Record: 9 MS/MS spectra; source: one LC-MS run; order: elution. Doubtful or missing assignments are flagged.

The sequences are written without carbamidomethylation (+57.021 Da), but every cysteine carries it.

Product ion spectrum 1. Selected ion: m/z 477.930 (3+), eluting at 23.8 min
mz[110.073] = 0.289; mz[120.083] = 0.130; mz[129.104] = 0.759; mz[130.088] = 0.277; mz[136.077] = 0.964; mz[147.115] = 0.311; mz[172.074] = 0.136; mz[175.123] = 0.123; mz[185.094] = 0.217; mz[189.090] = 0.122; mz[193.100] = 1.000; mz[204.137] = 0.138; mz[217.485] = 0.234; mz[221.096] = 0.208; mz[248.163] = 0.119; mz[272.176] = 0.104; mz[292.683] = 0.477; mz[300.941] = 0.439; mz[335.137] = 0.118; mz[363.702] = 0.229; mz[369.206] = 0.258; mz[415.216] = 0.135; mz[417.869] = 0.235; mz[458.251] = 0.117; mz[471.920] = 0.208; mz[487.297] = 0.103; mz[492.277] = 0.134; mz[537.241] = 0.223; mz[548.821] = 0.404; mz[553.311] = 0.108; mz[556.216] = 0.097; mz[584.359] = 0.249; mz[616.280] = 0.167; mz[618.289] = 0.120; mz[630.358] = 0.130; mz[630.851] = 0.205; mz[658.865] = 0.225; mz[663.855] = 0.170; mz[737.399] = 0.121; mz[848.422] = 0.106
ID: NGYIQRDPSKPR picked at isotope +1, 0.99
Assignments: 136.077 [imm Y]; 172.074 [b2]; 175.123 [y1]; 272.176 [y2]; 292.683 [y5^2]; 335.137 [b3]; 471.920 [p-17^3]; 487.297 [y4]; 492.277 [y8^2]; 548.821 [y9^2]; 584.359 [y5]; 630.358 [y10^2]; 658.865 [y11^2]

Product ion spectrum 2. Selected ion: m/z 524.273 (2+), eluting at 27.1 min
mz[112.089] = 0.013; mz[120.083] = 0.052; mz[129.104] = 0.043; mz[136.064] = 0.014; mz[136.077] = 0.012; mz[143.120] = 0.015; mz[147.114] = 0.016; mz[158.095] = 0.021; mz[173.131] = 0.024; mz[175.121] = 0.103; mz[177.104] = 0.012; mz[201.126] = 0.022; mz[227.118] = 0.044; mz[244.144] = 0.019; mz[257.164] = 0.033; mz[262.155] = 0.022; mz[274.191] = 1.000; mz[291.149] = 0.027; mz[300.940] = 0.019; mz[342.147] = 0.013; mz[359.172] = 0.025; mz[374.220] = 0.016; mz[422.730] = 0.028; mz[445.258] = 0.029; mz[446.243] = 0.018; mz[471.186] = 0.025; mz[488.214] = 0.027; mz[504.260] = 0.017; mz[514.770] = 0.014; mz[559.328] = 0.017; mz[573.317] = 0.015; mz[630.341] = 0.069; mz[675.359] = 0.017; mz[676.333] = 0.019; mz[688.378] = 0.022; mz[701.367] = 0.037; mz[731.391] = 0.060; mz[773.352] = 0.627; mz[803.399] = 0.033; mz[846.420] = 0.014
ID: SRDEIGDVR picked at isotope +1, 0.99
Assignments: 112.089 [imm R-17]; 158.095 [y1-17]; 175.121 [y1]; 227.118 [b2-17]; 244.144 [b2]; 257.164 [y2-17]; 274.191 [y2]; 342.147 [b3-17]; 359.172 [b3]; 446.243 [y4]; 471.186 [b4-17]; 488.214 [b4]; 514.770 [p-18^2]; 559.328 [y5]; 688.378 [y6]; 773.352 [b7]; 803.399 [y7]

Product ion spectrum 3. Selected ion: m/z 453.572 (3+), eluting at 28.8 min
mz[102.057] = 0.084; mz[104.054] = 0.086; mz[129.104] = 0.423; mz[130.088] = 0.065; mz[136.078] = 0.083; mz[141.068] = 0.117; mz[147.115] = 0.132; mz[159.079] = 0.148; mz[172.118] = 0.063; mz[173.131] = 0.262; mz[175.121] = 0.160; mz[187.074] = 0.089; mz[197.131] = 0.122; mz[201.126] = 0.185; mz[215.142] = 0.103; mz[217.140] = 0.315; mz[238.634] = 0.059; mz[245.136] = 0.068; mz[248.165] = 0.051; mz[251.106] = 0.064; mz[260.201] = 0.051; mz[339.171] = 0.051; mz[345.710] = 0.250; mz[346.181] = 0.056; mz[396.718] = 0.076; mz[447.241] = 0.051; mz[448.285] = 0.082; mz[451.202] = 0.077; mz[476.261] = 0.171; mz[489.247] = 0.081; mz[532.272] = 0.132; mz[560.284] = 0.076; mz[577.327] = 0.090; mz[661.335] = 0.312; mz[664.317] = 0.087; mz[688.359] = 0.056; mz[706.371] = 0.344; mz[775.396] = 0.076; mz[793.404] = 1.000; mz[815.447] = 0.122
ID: GENNKPLEPMTK picked at isotope +1, 0.90
Assignments: 102.057 [imm E]; 104.054 [imm M]; 129.104 [y1-18]; 130.088 [y1-17]; 147.115 [y1]; 159.079 [a2]; 187.074 [b2]; 238.634 [y4^2]; 248.165 [y2]; 476.261 [y4]; 815.447 [y7]

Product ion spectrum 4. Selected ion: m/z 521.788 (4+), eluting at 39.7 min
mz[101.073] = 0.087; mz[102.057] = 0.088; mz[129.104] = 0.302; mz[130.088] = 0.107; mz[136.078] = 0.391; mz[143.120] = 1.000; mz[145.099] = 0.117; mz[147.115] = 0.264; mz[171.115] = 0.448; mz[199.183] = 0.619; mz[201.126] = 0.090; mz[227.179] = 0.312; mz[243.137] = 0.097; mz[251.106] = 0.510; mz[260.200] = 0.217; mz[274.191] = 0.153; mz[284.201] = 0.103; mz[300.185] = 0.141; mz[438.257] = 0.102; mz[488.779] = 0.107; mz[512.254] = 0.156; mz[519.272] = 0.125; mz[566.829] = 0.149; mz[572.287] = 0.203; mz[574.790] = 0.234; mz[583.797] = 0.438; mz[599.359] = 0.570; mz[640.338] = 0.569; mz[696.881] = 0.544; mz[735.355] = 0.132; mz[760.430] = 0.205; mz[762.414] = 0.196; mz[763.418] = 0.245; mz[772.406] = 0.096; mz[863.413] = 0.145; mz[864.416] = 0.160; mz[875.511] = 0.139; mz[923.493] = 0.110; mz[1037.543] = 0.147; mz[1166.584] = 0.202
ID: ILYGM[Oxidation]NELGVTPDKPYKK picked at isotope +2, 0.90
Assignments: 102.057 [imm E]; 129.104 [y1-18]; 130.088 [y1-17]; 136.078 [imm Y]; 147.115 [y1]; 199.183 [a2]; 227.179 [b2]; 438.257 [y7^2]; 488.779 [y8^2]; 566.829 [y10^2]; 875.511 [y7]

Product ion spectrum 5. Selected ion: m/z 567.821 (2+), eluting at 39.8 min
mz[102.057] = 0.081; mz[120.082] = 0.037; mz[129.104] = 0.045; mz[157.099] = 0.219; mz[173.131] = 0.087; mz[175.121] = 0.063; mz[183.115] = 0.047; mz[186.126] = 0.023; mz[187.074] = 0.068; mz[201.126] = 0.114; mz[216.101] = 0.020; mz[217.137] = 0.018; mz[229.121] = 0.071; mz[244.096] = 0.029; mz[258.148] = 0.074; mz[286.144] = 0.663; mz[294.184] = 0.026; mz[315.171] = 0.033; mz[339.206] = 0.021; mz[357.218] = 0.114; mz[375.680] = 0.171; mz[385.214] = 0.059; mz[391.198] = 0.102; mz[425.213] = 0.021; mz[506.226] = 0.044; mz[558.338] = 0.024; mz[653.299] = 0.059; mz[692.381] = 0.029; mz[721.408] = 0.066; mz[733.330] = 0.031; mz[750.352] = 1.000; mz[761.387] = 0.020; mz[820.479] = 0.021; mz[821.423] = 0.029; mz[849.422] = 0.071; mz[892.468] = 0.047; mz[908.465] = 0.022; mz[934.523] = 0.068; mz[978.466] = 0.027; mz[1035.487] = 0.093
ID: TVNVYVQGVR, 0.80
Assignments: 173.131 [a2]; 175.121 [y1]; 183.115 [b2-18]; 201.126 [b2]; 315.171 [b3]; 558.338 [y5]; 721.408 [y6]; 820.479 [y7]; 934.523 [y8]

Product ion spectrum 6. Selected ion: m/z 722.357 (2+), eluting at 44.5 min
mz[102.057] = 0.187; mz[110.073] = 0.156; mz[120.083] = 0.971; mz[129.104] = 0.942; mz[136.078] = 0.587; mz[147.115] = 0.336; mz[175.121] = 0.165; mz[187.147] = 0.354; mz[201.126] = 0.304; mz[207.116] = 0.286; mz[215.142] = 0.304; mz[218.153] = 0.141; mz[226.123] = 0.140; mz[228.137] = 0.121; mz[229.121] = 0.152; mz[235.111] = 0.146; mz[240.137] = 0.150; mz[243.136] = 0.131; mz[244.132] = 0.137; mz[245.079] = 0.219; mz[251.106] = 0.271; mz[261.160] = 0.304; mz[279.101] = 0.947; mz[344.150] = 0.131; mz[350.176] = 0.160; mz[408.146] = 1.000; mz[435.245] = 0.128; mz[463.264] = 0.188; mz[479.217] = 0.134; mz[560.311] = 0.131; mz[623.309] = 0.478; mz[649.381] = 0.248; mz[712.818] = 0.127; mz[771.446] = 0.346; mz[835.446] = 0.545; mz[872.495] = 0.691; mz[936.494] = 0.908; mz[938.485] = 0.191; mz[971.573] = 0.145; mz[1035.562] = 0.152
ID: YDEVTGETILM[Oxidation]R picked at isotope +1, 0.99
Assignments: 102.057 [imm E]; 136.078 [imm Y]; 175.121 [y1]; 251.106 [a2]; 279.101 [b2]; 344.150 [DEV internal]; 408.146 [b3]; 435.245 [y3]; 649.381 [y5]; 771.446 [y7-64]; 835.446 [y7]; 872.495 [y8-64]; 936.494 [y8]; 1035.562 [y9]

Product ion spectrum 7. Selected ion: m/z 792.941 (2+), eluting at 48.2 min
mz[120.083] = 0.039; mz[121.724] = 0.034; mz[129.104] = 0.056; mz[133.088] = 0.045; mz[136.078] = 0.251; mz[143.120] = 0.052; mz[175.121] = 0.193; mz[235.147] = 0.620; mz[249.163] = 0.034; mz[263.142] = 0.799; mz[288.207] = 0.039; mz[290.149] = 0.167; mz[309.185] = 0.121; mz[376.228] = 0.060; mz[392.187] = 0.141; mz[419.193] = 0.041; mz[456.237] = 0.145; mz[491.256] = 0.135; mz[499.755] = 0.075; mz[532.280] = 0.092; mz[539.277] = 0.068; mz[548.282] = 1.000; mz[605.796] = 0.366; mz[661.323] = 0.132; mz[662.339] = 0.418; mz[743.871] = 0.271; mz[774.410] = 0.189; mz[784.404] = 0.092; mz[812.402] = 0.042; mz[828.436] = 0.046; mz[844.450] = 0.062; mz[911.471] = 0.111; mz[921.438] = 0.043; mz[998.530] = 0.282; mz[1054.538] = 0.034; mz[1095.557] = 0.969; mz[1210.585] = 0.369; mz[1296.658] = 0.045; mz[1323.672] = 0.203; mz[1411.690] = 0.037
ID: not identified

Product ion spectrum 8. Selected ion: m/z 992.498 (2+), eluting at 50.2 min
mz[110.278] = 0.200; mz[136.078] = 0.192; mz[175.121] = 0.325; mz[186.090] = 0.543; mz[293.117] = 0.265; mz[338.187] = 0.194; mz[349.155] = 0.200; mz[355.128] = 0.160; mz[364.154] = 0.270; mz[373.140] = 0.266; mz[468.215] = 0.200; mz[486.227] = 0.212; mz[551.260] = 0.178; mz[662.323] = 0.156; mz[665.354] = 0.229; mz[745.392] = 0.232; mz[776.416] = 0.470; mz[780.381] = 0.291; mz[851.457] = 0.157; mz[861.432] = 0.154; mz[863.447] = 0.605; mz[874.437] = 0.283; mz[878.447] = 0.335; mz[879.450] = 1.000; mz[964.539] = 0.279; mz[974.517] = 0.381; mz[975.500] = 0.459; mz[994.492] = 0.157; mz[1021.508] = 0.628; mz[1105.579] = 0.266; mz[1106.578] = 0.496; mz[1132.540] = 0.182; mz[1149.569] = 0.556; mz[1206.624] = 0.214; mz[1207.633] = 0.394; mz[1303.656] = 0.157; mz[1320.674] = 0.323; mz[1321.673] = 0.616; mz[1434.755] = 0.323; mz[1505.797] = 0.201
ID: GQYEALN[Deamidated]TLESPNNLYR picked at isotope +1, 0.90
Assignments: 136.078 [imm Y]; 175.121 [y1]; 186.090 [b2]; 338.187 [y2]; 349.155 [b3]; 364.154 [YEA internal]; 662.323 [b6]; 776.416 [y6]; 863.447 [y7]; 1105.579 [y9]; 1106.578 [y9 isotope]; 1206.624 [y10]; 1207.633 [y10 isotope]; 1303.656 [y11-18]

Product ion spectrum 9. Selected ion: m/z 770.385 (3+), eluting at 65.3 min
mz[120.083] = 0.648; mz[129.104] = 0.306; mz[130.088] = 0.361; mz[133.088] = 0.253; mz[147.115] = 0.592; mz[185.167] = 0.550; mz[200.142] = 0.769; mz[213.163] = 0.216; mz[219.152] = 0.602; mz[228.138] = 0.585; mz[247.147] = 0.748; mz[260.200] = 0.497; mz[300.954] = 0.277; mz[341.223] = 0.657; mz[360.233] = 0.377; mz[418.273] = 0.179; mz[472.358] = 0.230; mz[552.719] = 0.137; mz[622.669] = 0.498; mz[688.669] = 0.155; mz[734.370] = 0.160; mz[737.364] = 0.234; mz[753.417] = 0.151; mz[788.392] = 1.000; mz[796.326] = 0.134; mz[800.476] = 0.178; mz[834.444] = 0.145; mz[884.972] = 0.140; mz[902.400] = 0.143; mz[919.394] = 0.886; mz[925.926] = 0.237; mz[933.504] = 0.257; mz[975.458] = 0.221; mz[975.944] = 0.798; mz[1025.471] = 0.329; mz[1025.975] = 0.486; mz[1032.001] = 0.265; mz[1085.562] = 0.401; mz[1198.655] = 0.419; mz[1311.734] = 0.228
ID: VFLVCDPGMVQFGYADLVIK with a calcium ion in place of two protons (+37.947 Da) (unlocalised), 0.40
Assignments: 120.083 [imm F]; 129.104 [y1-18]; 130.088 [y1-17]; 147.115 [y1]; 219.152 [a2]; 247.147 [b2]; 260.200 [y2]; 360.233 [b3]; 472.358 [y4]; 737.364 [y19^3]; 925.926 [y16^2]; 975.458 [y17^2]; 1032.001 [y18^2]

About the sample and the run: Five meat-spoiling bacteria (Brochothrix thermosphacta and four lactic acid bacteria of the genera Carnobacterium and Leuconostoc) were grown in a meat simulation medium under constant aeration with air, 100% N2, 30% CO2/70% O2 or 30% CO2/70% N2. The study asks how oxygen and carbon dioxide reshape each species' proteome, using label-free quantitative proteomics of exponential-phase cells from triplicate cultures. Recorded for this sample: material: bacterial cells; medium: meat simulation medium; time: exponential growth phase. Proteolysis was carried out with trypsin. Acquisition: HCD on Q Exactive HF-X.